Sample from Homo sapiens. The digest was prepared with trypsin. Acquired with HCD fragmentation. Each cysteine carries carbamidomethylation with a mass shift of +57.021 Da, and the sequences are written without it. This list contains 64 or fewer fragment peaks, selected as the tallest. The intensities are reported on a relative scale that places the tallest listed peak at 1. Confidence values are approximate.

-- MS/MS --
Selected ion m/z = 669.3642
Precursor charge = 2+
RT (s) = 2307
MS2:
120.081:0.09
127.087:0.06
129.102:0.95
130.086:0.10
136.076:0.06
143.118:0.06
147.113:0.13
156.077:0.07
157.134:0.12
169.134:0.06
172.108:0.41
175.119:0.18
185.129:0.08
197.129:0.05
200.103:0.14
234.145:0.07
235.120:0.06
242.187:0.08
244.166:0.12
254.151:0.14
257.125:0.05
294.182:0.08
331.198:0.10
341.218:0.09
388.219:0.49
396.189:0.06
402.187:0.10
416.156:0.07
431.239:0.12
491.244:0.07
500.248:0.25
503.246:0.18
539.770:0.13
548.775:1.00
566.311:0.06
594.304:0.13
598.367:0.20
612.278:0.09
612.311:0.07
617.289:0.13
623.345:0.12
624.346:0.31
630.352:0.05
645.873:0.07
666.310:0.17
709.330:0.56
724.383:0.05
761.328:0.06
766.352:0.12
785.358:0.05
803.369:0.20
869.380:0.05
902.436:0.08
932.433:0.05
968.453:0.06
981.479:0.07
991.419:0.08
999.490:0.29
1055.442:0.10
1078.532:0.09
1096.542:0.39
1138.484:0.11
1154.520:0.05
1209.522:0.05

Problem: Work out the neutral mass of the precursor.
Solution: 1336.714 Da, found by subtracting 1.00728 from the m/z and multiplying the difference by 2.

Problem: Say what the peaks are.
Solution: 147.113 = y_1 +K, 234.145 = y_2 +S, 331.198 = y_3 +P, 388.219 = y_4 +G, 503.246 = y_5 +N[+0.9840], 666.310 = y_6 +Y, 803.369 = y_7 +H, 402.187 = y_7(2+), 902.436 = y_8 +V, 999.490 = y_9 +P, 500.248 = y_9(2+), 1096.542 = y_10 +P, 548.775 = y_10(2+), 242.187 = b_2 +LK, 129.102 = y_1-H2O, 130.086 = y_1-NH3, 785.358 = y_7-H2O, 981.479 = y_9-H2O, 491.244 = y_9-H2O(2+), 1078.532 = y_10-H2O, 539.770 = y_10-H2O(2+), 169.134 = internal-PV-CO, 197.129 = internal-PV, 294.182 = internal-PPV, 416.156 = internal-HYN[+0.9840], 431.239 = internal-PPVH, 594.304 = internal-PPVHY, 612.278 = internal-PVHYN[+0.9840], 709.330 = internal-PPVHYN[+0.9840], 136.076 = imm. Y

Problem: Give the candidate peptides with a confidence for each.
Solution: LKPPVHYN[+0.9840]GPSK
Estimated probability: 99%
Competing matches: nothing close

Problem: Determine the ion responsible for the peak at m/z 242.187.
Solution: Ion b_2 is the peak at m/z 242.187: the first 2 residues (LK), charge 1+.

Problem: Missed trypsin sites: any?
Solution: No, none.

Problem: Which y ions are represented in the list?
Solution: y1, y2, y3, y4, y5, y6, y7, y8, y9 and y10.

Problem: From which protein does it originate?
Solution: Double-stranded RNA-specific adenosine deaminase (ADAR, P55265), residues 432 to 443.